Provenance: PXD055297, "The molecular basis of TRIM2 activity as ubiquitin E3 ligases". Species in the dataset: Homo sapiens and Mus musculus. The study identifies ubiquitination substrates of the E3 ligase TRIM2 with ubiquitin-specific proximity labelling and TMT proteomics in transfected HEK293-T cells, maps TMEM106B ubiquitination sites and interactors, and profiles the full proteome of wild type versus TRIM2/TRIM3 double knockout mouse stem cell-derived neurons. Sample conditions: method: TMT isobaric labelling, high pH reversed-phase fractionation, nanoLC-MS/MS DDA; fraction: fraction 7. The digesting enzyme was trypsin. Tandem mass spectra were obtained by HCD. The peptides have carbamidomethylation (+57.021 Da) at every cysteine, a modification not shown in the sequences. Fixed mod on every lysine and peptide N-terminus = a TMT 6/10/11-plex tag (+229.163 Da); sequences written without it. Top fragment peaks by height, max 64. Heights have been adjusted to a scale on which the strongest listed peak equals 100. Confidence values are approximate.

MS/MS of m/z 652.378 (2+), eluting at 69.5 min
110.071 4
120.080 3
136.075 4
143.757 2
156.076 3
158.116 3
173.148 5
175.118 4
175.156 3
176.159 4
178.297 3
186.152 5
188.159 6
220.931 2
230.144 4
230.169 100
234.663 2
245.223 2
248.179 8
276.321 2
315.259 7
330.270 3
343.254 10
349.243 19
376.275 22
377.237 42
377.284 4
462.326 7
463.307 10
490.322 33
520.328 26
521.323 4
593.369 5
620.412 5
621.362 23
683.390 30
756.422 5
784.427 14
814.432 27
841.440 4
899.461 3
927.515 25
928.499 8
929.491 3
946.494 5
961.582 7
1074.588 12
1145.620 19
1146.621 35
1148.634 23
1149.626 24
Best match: FLMYGSK 99%
Modifications: only the fixed ones
Identified fragments: immonium F (120.080) | immonium Y (136.075) | tag ion (230.169) | a1+ (349.243) | y1+ (376.275) | b1+ (377.237) | a2+ (462.326) | y2+ (463.307) | b2+ (490.322) | y3+ (520.328) | a3+ (593.369) | b3+ (621.362) | y4+ (683.390) | b4+ (784.427) | y5+ (814.432) | b5+ (841.440) | y6+ (927.515)